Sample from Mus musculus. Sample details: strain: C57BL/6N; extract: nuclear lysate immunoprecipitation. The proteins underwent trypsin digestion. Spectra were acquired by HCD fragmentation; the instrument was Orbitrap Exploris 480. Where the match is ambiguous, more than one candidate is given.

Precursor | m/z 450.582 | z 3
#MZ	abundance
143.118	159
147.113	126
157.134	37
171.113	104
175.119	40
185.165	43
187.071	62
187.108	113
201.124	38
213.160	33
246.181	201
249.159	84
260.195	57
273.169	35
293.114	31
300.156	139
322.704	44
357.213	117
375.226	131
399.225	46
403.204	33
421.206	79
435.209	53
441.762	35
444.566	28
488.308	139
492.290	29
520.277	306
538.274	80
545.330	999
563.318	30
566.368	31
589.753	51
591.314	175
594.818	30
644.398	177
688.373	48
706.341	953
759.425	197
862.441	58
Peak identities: 545.330 y5 | 706.341 b6 | 520.277 b4 | 246.181 y2 | 759.425 y7 | 644.398 y6 | 591.314 b5 | 143.118 int(VA-CO) | 488.308 y4 | 300.156 int(EVA) | 375.226 y3 | 147.113 y1 | 357.213 y3-H2O | 171.113 int(VA) | 421.206 b3 | 187.071 int(AD) | 399.225 int(VGIE) | 322.704 y6++ | 273.169 y5++ | 403.204 b7++ | 293.114 int(YE) | 563.318 a5
Leading candidate: KYEVADVGIEVK
Conf.: almost certain
Monoisotopic mass: 1348.7238 Da
Bond coverage: 9 of 11
Source protein: Zinc finger protein 800 (Znf800, Q0VEE6)
Protein positions: 597-608
Species: Mus musculus
Precursor neutral mass: 1348.724 Da
Order taken from the database: K1-E3